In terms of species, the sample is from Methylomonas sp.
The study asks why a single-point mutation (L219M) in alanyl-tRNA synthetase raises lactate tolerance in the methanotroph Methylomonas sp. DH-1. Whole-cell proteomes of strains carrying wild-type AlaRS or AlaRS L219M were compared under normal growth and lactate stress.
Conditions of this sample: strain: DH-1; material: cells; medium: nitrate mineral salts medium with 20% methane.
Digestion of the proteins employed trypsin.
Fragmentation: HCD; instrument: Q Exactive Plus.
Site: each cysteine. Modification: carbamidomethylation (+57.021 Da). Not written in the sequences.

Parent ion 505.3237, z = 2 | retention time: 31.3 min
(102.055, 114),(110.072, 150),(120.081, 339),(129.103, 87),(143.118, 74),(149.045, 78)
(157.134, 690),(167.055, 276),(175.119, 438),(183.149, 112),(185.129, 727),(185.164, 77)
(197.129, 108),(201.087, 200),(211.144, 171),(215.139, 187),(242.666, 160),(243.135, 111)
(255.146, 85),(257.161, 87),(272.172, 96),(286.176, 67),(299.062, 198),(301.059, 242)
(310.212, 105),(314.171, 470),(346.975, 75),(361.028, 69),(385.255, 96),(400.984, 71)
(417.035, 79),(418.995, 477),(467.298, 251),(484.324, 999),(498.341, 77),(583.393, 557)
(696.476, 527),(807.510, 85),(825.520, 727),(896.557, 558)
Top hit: IAEIVPLVR - almost certain, 99%
Modified residues: none | Formula: C47H84N12O12 | Monoisotopic mass: 1008.6332 Da | Precursor mass error: -0.3 ppm | Matched intensity: 74% | Bond coverage: 6 of 8 | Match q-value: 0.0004 | Residues whose order the peaks leave open: P6-V8
Annotated peaks: 484.32 = y4; 185.13 = b2; 825.52 = y7; 157.13 = a2; 896.56 = y8; 583.39 = y5; 696.48 = y6; 314.17 = b3; 175.12 = y1; 467.30 = y4-NH3; 201.09 = internal-AE; 215.14 = internal-EI-CO; 211.14 = internal-PL; 242.67 = y4^2; 102.06 = E immonium; 183.15 = internal-PL-CO; 243.14 = internal-EI; 197.13 = internal-VP; 310.21 = internal-IVP; 257.16 = y2-NH3; 807.51 = y7-H2O; 286.18 = a3